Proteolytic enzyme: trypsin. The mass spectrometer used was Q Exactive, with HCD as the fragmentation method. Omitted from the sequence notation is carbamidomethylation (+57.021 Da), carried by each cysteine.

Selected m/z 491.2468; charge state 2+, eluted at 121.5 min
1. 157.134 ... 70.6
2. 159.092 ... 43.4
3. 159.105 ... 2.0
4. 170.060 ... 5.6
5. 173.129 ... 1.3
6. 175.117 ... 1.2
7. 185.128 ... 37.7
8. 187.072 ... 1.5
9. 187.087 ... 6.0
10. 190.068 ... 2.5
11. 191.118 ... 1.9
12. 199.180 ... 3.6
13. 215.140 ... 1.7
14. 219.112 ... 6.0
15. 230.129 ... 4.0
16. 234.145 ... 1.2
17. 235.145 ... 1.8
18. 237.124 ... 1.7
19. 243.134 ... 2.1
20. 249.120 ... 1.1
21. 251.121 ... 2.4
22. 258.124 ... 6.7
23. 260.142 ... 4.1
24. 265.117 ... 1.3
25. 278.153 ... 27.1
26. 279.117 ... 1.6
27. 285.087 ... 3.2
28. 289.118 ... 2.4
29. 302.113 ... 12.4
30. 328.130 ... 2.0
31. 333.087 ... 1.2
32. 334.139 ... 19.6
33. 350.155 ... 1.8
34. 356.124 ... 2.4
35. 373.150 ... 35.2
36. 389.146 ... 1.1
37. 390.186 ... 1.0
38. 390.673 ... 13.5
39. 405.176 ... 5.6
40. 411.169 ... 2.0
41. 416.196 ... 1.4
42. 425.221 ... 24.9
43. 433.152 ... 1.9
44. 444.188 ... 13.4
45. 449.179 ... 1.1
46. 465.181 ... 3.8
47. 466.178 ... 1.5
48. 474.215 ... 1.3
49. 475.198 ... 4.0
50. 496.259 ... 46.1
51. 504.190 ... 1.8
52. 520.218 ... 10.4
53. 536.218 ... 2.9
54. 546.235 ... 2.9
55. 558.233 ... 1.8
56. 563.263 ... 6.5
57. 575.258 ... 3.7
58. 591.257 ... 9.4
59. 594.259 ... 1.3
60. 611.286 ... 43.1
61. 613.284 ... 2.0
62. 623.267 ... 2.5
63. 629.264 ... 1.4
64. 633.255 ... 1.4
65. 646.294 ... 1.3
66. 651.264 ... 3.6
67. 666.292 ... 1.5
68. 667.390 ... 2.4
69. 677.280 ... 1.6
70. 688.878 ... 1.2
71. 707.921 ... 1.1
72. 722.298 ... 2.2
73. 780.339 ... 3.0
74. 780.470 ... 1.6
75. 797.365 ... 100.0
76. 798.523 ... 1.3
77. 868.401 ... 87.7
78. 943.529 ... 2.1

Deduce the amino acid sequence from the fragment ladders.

The neutral mass calculated from the precursor m/z 491.2468 and charge 2+ is 980.479 Da.

Here is the y series, read from the C-terminus and starting from water plus a proton (19.018):
y2 278.153: +259.135 = a gap that could be K + M
y3 425.221: +147.068 = F
y4 496.259: +71.038 = A
y5 611.286: +115.027 = D
y6 797.365: +186.079 = W
y7 868.401: +71.036 = A
End of the y ladder to MH+: 113.09 = L/I

Combined: LAWDAF<gap 259.135>. These steps give only the mass of each gap. Any L could be I.

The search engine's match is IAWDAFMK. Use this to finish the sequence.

Gap 259.135 -> MK (259.135)
Calculated mass 980.479 Da; observed 980.479 Da.

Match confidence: 99%
Fragment assignments:
157.134,a2
159.092,immonium W
185.128,b2
187.072,internal DA
191.118,internal AF-28
219.112,internal AF
230.129,internal AW-28
251.121,internal FM-28
258.124,internal AW
260.142,y2-18
278.153,y2
279.117,internal FM
302.113,internal WD
334.139,internal DAF
350.155,internal AFM
373.150,internal AWD
390.673,y6-17^2
425.221,y3
444.188,internal AWDA
465.181,internal DAFM
496.259,y4
520.218,internal WDAF
594.259,y5-17
611.286,y5
780.339,y6-17
797.365,y6
868.401,y7